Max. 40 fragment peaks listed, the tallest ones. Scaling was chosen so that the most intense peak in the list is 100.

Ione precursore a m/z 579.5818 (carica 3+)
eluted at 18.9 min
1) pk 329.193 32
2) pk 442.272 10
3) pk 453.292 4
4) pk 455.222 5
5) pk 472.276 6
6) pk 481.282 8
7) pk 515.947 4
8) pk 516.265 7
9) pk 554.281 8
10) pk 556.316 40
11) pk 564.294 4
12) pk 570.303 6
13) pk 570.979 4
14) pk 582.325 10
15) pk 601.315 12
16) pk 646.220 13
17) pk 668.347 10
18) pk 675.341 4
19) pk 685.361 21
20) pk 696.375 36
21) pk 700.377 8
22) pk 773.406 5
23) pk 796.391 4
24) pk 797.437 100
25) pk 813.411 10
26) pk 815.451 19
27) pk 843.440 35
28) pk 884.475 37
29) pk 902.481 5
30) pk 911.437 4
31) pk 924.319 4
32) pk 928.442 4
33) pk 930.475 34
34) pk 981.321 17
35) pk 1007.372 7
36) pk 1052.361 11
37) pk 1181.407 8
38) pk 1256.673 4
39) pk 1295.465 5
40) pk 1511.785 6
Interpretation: YYGDM(ox)YDGAENLPGR, probability 99%
Calculated mass: 1735.7148 Da; Source protein: glucan 1,4-alpha-glucosidase (P43SY_011123, A0AAD5Q4I3); Neutral mass: 1735.724 Da; Residues the ladder does not order: Y1-M5, P13-R15
Explained peaks: y3 = 329.193, y4 = 442.272, y5 = 556.316, b5 = 646.220, y6-NH3 = 668.347, y6 = 685.361, y8-NH3 = 796.391, y8 = 813.411, y9-NH3 = 911.437, b7 = 924.319, y9 = 928.442, b8 = 981.321, b9 = 1052.361, b10 = 1181.407, b11 = 1295.465

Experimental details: The sample was obtained from Pythium sp. PV So7. Sample details: strain: Pi-S; material: cell-free culture filtrate; medium: Sabouraud dextrose broth; time: 7 days; treatment: 25 °C (ambient temperature). Digested with trypsin. Instrument = Bruker Daltonics micrOTOF series.